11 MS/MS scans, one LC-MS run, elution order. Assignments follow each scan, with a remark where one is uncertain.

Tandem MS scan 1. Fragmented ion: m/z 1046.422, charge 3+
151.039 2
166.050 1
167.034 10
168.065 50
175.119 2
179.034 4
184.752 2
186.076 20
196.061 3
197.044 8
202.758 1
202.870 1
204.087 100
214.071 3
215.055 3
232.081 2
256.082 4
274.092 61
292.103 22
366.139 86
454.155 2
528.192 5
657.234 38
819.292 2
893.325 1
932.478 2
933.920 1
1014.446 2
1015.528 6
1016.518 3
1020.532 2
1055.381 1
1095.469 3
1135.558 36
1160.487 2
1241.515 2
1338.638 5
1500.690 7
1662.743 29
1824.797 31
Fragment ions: no assignments
Sequence: unidentified

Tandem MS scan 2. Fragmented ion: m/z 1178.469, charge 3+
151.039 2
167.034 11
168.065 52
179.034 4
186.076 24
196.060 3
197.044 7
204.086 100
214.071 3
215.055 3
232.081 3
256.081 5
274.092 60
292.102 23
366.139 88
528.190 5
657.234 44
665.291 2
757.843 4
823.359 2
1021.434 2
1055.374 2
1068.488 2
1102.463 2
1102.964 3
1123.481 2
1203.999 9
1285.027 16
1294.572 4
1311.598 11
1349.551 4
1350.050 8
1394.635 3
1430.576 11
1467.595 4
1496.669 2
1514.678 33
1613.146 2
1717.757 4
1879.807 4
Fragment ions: no assignments
Sequence: no reliable match

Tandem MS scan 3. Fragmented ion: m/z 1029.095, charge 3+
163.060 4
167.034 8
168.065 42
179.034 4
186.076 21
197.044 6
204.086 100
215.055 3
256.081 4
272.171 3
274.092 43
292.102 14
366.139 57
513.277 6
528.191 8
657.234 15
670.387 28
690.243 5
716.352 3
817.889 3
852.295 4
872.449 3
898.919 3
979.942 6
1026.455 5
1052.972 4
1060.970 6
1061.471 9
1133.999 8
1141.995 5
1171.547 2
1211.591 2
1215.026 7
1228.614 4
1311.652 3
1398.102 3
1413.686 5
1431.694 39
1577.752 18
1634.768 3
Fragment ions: {"670.387": "y6", "872.449": "y8", "168.065": "HexNAc-2H2O oxonium", "186.076": "HexNAc-H2O oxonium", "204.086": "HexNAc oxonium", "274.092": "NeuAc-H2O oxonium", "292.102": "NeuAc oxonium", "366.139": "HexHexNAc oxonium", "528.191": "Hex2HexNAc oxonium", "657.234": "HexHexNAcNeuAc oxonium", "716.352": "Y1 2+", "817.889": "Y2 2+", "898.919": "Y3 2+", "979.942": "Y4 2+", "1060.970": "Y5 2+", "1228.614": "Y0", "1431.694": "Y1", "1577.752": "Y1+Fuc", "1634.768": "Y2", "1061.471": "Y5 2+ 13C"}
Sequence: EN(+1856.66)ISDPTSPLR (90%)

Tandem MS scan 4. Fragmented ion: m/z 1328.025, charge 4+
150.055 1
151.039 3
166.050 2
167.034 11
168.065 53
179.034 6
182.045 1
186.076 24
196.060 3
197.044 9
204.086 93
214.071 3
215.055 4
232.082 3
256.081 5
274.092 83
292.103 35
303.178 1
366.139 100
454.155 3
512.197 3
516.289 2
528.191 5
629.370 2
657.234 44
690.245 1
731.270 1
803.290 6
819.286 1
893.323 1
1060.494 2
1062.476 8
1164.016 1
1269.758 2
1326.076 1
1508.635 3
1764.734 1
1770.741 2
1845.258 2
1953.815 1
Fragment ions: {"303.178": "y2", "516.289": "y4", "629.370": "y5", "168.065": "HexNAc-2H2O oxonium", "186.076": "HexNAc-H2O oxonium", "204.086": "HexNAc oxonium", "274.092": "NeuAc-H2O oxonium", "292.103": "NeuAc oxonium", "366.139": "HexHexNAc oxonium", "528.191": "Hex2HexNAc oxonium", "657.234": "HexHexNAcNeuAc oxonium", "1062.476": "Y1 2+", "1164.016": "Y2 2+", "1326.076": "Y4 2+"}
Sequence: QNQC(+57.02)FYNSSYLNVQR, glycosylated (about 3388 Da of glycan, composition uncertain) (90%)

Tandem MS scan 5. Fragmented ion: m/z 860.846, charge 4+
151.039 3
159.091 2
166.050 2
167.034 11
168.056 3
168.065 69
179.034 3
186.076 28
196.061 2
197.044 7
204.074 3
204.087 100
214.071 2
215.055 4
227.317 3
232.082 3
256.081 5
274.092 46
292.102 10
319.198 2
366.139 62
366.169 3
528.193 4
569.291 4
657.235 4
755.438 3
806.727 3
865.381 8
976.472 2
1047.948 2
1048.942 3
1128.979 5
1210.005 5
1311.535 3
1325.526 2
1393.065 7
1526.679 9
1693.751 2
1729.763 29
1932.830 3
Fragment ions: no assignments
Sequence: unknown

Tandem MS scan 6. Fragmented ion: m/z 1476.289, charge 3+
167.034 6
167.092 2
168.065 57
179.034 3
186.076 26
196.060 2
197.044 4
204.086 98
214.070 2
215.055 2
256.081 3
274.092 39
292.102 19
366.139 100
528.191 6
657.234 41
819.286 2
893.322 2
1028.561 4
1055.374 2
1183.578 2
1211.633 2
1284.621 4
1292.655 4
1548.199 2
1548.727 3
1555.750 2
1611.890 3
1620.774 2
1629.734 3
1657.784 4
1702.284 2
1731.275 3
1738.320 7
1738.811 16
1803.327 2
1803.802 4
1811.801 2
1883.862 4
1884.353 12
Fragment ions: no assignments
Sequence: unknown

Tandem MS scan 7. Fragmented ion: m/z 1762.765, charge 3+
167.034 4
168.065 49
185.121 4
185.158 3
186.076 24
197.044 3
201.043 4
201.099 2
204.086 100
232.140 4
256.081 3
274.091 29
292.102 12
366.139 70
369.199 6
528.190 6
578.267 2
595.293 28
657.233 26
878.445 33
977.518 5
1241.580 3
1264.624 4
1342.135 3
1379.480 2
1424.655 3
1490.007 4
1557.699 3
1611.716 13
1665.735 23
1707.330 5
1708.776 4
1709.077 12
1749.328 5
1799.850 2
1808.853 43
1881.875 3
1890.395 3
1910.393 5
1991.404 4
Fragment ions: {"232.140": "y2", "369.199": "y3", "595.293": "y5", "878.445": "y8", "977.518": "y9", "1264.624": "y12", "1424.655": "y13", "1881.875": "y17", "1241.580": "y23 2+", "578.267": "y5-NH3", "168.065": "HexNAc-2H2O oxonium", "186.076": "HexNAc-H2O oxonium", "204.086": "HexNAc oxonium", "274.091": "NeuAc-H2O oxonium", "292.102": "NeuAc oxonium", "366.139": "HexHexNAc oxonium", "528.190": "Hex2HexNAc oxonium", "657.233": "HexHexNAcNeuAc oxonium", "1808.853": "Y1 2+", "1910.393": "Y2 2+", "1991.404": "Y3 2+"}
Sequence: SLGNVNFTVSAEALESQELC(+57.02)GTEVPSVPEHGR carrying about 1873 Da of N-glycan of unsettled composition (90%)

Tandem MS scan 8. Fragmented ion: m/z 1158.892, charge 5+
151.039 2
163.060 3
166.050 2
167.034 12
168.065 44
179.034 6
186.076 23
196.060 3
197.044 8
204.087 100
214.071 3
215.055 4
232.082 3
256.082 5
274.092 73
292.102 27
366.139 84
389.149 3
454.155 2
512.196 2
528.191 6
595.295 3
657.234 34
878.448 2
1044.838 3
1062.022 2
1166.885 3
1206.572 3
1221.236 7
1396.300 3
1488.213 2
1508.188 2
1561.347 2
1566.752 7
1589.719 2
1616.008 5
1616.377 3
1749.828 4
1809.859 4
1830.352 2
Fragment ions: no assignments
Sequence: none found

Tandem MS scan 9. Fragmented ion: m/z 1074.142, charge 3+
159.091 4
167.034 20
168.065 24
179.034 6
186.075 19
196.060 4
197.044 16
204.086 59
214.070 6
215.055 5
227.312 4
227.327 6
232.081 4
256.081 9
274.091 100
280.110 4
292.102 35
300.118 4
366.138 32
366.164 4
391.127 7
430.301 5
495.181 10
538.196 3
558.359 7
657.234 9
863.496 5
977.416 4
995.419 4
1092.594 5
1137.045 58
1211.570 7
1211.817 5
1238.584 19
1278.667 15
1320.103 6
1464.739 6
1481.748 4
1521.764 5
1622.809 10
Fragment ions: {"430.301": "y4", "558.359": "y6", "863.496": "y9", "1092.594": "y11", "1278.667": "y13", "1464.739": "y14", "1521.764": "y15", "1622.809": "y16", "391.127": "b3", "538.196": "b4", "995.419": "b8", "977.416": "b8-H2O", "168.065": "HexNAc-2H2O oxonium", "186.075": "HexNAc-H2O oxonium", "204.086": "HexNAc oxonium", "274.091": "NeuAc-H2O oxonium", "292.102": "NeuAc oxonium", "366.138": "HexHexNAc oxonium", "657.234": "HexHexNAcNeuAc oxonium", "1137.045": "Y0 2+", "1238.584": "Y1 2+", "159.091": "imm(W)"}
Sequence: TEC(+57.02)FITGWGETQGTFGAGLLK plus O-linked sugar of composition HexNAc1Hex1NeuAc2 (+947.323 Da), site not determined (90%)

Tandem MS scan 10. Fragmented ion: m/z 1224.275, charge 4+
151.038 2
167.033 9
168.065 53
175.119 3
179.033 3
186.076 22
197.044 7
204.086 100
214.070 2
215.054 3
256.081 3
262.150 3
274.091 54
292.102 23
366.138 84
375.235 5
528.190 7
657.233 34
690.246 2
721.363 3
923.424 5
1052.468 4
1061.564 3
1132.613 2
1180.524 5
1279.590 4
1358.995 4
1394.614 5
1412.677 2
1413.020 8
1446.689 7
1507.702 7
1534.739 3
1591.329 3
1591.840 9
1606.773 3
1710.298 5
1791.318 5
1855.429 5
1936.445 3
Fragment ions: {"175.119": "y1", "262.150": "y2", "375.235": "y3", "721.363": "y6", "923.424": "y8", "1052.468": "y9", "1180.524": "y10", "1279.590": "y11", "1394.614": "y12", "1507.702": "y13", "1606.773": "y14", "168.065": "HexNAc-2H2O oxonium", "186.076": "HexNAc-H2O oxonium", "204.086": "HexNAc oxonium", "274.091": "NeuAc-H2O oxonium", "292.102": "NeuAc oxonium", "366.138": "HexHexNAc oxonium", "528.190": "Hex2HexNAc oxonium", "657.233": "HexHexNAcNeuAc oxonium", "1446.689": "Y1 2+", "1710.298": "Y4 2+", "1791.318": "Y5 2+"}
Sequence: VEN(+2204.77)TTVYYLVLDVQESDC(+57.02)SVLSR (90%)

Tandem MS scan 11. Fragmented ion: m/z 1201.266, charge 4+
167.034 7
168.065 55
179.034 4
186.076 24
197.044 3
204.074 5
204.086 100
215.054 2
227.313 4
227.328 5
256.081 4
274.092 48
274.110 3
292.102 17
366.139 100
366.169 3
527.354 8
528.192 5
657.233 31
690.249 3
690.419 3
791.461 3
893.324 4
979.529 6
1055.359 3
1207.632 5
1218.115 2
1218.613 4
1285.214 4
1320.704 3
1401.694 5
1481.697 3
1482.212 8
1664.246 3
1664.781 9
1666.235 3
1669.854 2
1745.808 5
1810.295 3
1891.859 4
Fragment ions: {"527.354": "y5", "690.419": "y6", "791.461": "y7", "979.529": "y9", "1207.632": "y11", "1320.704": "y12", "168.065": "HexNAc-2H2O oxonium", "186.076": "HexNAc-H2O oxonium", "204.086": "HexNAc oxonium", "274.092": "NeuAc-H2O oxonium", "292.102": "NeuAc oxonium", "366.139": "HexHexNAc oxonium", "528.192": "Hex2HexNAc oxonium", "657.233": "HexHexNAcNeuAc oxonium", "1218.115": "Y1 2+", "1481.697": "Y4 2+", "1218.613": "Y1 2+ 13C"}
Sequence: AFITN(+2569.90)FSMIIDGMTYPGIIK (90%)

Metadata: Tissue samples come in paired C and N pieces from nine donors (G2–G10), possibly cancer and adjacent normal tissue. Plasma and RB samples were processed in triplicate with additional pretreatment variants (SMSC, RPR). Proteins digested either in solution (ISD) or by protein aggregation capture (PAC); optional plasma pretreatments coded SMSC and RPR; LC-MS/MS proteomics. The sample: material: plasma. Enzyme: trypsin. Fragmentation was done with HCD.